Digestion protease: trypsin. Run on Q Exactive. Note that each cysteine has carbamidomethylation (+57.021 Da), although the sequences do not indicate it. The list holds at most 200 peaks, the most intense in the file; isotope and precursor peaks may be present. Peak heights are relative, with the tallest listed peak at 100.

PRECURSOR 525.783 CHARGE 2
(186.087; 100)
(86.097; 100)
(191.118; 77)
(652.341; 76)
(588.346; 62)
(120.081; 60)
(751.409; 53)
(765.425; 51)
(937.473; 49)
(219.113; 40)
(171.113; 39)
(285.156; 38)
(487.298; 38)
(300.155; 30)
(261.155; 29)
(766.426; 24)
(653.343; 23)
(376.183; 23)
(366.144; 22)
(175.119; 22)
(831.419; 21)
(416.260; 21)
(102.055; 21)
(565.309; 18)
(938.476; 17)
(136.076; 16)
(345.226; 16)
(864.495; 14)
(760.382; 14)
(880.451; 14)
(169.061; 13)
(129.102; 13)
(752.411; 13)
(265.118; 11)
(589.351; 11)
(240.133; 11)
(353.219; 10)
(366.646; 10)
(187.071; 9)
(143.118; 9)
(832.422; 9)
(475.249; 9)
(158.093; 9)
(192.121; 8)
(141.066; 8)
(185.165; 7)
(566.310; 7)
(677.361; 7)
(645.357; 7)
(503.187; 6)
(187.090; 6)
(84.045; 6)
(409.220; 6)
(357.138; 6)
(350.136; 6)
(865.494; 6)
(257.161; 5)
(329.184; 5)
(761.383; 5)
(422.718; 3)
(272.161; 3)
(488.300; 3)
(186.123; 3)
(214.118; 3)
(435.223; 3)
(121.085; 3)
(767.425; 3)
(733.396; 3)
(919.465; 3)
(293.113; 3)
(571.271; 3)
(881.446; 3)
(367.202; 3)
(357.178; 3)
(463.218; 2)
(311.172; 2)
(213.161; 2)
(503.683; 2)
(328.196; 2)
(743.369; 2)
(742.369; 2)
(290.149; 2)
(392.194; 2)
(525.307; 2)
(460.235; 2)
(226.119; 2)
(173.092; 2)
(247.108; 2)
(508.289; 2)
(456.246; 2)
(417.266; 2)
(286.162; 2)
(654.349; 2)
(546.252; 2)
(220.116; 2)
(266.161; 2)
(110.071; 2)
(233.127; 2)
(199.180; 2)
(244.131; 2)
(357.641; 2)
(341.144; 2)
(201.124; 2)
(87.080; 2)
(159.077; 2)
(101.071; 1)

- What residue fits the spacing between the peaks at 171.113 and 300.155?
  The separation is 129.042, consistent with glutamate (E) at residue mass 129.043.

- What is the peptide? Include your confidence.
  - LGEYTAAGLR [very strong]

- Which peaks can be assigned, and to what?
  immonium E-H2O = 84.045; immonium L/I = 86.097; immonium E = 102.055; immonium Y = 136.076; a2 = 143.118; y1-NH3 = 158.093; b2 = 171.113; y1 = 175.119; int TAA-H2O = 226.119; int TAA = 244.131; a3 = 272.161; b3 = 300.155; y3-NH3 = 328.196; y3 = 345.226; int GEY = 350.136; y7-H2O 2+ = 367.202; y4 = 416.260; y4 isotope = 417.266; a4 = 435.223; y9-H2O 2+ = 460.235; b4 = 463.218; y5 = 487.298; y5 isotope = 488.300; b5-H2O = 546.252; y6 = 588.346; y6 isotope = 589.351; y7-H2O = 733.396; y7 = 751.409; y7 isotope = 752.411; y8 = 880.451; y9-H2O = 919.465; y9 = 937.473; y9 isotope = 938.476